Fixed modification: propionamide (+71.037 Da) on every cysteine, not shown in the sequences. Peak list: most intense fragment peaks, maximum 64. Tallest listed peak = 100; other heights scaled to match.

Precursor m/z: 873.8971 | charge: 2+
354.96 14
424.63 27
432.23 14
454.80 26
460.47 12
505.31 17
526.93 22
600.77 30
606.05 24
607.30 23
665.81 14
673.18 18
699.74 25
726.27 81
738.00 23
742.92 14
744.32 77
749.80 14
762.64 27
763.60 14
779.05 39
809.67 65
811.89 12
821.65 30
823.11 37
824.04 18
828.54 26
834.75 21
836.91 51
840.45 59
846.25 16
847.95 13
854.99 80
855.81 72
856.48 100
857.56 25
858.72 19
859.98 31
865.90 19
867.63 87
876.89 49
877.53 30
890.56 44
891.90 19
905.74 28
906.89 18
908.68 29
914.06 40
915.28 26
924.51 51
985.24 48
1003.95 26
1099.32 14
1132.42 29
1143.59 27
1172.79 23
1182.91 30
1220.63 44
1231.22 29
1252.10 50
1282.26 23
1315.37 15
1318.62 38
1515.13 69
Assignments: 432.23 is y4+; 890.56 is y8+; 1132.42 is y10+; 1318.62 is y12+; 744.32 is b8+; 985.24 is b10+; 1099.32 is b11+; 726.27 is b8-H2O+
Interpretation: AANGDSVEIQNTDAEGR
Estimated probability: 0.99
Modified residues: none; Formula: C68H111N23O31; Precursor mass error: -1.1 ppm; Intensity explained: 16%; Backbone bonds with an ion: 7 of 16; Source protein: Probable cytosol aminopeptidase (pepA, A0ABQ0ECD5); Residues: 337-353; Observed mass: 1745.780 Da; Stretches of unproven order: A1-D5, S6-V7, T12-D13, A14-R17

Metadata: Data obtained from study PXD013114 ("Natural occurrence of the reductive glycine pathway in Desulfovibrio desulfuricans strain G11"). The sample material stems from Desulfovibrio falkowii. Cell pellets sonicated; 10 µg protein on C18 Empore stage-tip, DTT reduction, alkylation, on-tip trypsin digestion; nanoLC (Magic C18AQ) with LTQ-Orbitrap XL, label-free. Sample details: strain: G11 (DSM 7057); material: cells; medium: heterotrophic (acetate/H2/CO2/sulphate); time: late exponential phase. Digest: trypsin. Fragmentation: CID. Fragment m/z values are accurate only to about 0.5.